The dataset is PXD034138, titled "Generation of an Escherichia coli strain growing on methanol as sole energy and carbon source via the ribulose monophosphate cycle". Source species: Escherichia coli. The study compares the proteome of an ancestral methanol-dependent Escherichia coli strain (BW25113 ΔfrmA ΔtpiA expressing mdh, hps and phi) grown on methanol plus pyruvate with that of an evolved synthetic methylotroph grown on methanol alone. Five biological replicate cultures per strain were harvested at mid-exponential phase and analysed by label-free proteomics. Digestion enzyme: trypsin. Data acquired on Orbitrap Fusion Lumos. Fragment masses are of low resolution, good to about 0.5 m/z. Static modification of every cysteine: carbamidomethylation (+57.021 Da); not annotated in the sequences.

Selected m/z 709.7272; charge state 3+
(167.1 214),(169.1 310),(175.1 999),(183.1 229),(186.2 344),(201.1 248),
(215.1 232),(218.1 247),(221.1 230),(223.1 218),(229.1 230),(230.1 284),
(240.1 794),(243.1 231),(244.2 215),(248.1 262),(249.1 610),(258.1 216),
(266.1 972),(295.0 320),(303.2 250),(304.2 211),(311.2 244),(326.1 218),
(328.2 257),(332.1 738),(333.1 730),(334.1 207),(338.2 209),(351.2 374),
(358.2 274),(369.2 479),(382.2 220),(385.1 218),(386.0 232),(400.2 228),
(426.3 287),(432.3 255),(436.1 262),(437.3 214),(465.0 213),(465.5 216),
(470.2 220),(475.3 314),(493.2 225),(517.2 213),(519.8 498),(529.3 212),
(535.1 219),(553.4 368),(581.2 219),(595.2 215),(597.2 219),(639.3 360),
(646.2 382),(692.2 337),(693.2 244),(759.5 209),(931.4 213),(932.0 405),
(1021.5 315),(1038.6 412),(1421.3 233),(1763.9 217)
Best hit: HQKVVEEAPAPGITPELRR
Confidence: probable
PTMs: none; Molecular formula: C93H155N29O28; Monoisotopic mass: 2126.1596 Da; Error: +0.1 ppm; Cleavages seen: 5 of 18; From protein: Biotin carboxylase (accC, Q8X9B6); Organism: Escherichia coli; Stretches of unproven order: H1-Q2, K3-V4, V5-E7, A8-A10, P11-R18
Peak annotations:
y1	175.1
b2	266.1
b2-17	249.1
y9^2	519.8
y9	1038.6
y17^2	932.0
y12^2	639.3
b4-18	475.3
b2-18	248.1
b4	493.2
y14-18^2	759.5